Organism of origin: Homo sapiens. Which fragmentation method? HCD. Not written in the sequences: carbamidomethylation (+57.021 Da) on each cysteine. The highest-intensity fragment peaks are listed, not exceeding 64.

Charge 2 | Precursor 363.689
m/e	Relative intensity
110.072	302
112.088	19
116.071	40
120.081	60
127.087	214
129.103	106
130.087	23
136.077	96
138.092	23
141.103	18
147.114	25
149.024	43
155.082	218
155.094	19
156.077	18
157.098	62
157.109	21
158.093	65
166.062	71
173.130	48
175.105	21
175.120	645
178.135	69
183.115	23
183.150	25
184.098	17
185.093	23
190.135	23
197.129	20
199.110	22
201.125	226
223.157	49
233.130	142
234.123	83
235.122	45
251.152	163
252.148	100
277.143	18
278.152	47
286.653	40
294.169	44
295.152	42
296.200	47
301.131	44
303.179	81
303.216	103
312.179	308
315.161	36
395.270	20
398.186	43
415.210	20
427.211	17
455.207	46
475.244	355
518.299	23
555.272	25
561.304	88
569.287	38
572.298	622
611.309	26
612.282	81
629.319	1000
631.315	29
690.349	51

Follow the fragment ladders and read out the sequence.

The precursor ion (m/z 363.689, charge 2+) has a neutral mass of 725.363 Da.

y ladder from the C-terminus, baseline water + proton = 19.018:
y1 175.120: +156.102 = R
y2 312.179: +137.059 = H
y3 475.244: +163.065 = Y
y4 572.298: +97.054 = P
y5 629.319: +57.021 = G
MH+ minus the last y ion: 97.05 = P

The matched sequence, PGPYHR, has a theoretical mass of 725.361 Da.

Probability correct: 0.98
Annotation: [(110.072, "immonium H"), (112.088, "immonium R-17"), (127.087, "a2"), (136.077, "immonium Y"), (155.082, "b2"), (157.109, "y1-18"), (158.093, "y1-17"), (175.120, "y1"), (234.123, "b3-18"), (286.653, "y4^2"), (294.169, "y2-18"), (295.152, "y2-17"), (301.131, "int. YH"), (312.179, "y2"), (315.161, "y5^2"), (398.186, "int. PYH"), (455.207, "int. GPYH"), (475.244, "y3"), (555.272, "y4-17"), (572.298, "y4"), (629.319, "y5")]